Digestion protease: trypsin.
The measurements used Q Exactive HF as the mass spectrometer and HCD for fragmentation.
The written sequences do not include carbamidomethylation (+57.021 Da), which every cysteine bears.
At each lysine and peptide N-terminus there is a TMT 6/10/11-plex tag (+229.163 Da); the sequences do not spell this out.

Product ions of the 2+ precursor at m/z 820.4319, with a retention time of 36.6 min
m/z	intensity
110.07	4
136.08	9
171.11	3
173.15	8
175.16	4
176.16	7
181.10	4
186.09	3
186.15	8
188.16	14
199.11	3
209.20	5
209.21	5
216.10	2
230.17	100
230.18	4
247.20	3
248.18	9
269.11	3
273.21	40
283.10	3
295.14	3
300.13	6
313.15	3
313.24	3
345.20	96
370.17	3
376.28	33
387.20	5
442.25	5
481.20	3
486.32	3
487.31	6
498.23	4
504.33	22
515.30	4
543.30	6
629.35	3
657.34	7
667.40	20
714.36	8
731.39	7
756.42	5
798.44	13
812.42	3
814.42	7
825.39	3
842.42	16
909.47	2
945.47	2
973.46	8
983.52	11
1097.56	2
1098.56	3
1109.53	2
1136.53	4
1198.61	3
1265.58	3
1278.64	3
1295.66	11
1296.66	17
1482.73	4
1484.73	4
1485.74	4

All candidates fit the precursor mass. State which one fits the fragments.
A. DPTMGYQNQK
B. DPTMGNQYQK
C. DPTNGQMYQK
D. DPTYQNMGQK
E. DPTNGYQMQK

C
A count of matched b and y ions gives 9 for A, 11 for B, 16 for C, 9 for D and 12 for E.

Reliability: near certain
Peak identities: imm Y 136.08; PT-CO internal 171.11; PT-H2O internal 181.10; GQ internal 186.09; PT internal 199.11; TN internal 216.10; tag ion 230.17; PTN-H2O internal 295.14; NGQ internal 300.13; PTN internal 313.15; b1 345.20; PTNG internal 370.17; y1 376.28; b2 442.25; y2-H2O 486.32; y2-NH3 487.31; PTNGQ internal 498.23; y2 504.33; a3 515.30; b3 543.30; a4 629.35; b4 657.34; y3 667.40; b5 714.36; y4 798.44; a6 814.42; b6-NH3 825.39; b6 842.42; y5-NH3 909.47; a7 945.47; b7 973.46; y6 983.52; y7 1097.56; y7 13C 1098.56; b8 1136.53; y8 1198.61; y9-NH3 1278.64; y9 1295.66; y9 13C 1296.66